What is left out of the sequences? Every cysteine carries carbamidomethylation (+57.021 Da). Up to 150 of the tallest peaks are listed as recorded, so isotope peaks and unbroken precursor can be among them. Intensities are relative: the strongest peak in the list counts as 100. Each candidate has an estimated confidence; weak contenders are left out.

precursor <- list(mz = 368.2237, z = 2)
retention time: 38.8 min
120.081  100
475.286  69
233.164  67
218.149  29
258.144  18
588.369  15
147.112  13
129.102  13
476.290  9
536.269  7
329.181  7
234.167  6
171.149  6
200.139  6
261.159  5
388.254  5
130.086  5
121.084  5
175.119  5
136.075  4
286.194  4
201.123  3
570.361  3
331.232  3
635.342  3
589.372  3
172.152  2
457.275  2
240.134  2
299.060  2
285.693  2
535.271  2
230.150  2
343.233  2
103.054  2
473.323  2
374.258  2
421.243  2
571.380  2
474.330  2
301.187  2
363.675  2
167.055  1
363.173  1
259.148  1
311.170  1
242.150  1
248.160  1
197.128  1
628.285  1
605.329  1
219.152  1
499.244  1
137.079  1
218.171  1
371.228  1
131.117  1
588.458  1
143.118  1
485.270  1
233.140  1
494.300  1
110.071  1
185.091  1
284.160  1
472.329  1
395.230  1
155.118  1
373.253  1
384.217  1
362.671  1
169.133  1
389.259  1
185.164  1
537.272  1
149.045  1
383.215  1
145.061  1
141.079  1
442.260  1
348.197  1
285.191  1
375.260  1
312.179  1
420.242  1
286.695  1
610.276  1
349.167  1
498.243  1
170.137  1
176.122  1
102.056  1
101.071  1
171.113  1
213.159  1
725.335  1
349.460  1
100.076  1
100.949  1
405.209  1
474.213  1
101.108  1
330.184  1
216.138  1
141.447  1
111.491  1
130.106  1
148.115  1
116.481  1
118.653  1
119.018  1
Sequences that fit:
* FISGIAK - very high
Modifications: none; Formula: C35H58N8O9; Precursor neutral mass: 734.433 Da; Residues whose order the peaks leave open: none
Peaks accounted for: Imm-K 101.11 | Imm-F 120.08 | Imm-F isotope 121.08 | y1-H2O 129.10 | y1-NH3 130.09 | y1-H2O isotope 130.11 | internal GI-CO 143.12 | internal SG 145.06 | y1 147.11 | y1 isotope 148.12 | internal GI 171.11 | y2-H2O 200.14 | y2-NH3 201.12 | y2 218.15 | y2 isotope 219.15 | a2 233.16 | a2 isotope 234.17 | internal ISG-H2O 240.13 | internal GIA 242.15 | internal ISG 258.14 | internal ISG isotope 259.15 | b2 261.16 | internal SGIA 329.18 | internal SGIA isotope 330.18 | y3 331.23 | y4-NH3 371.23 | y4 388.25 | y4 isotope 389.26 | b4 405.21 | y5-H2O 457.28 | y5 475.29 | y5 isotope 476.29 | y6-H2O 570.36 | y6 588.37 | y6 isotope 589.37

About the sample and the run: Derived from Marchantia polymorpha. The sample: run type: fraction series; material: thallus with rhizoids; pooled conditions: Tak-1, Tak-2, Mpfer-1, Mpmri-1; extract: strong cation exchange fractionation; fraction: SCX fraction 8. Cleavage enzyme: trypsin. Instrument: Q Exactive Plus (fragmentation by HCD).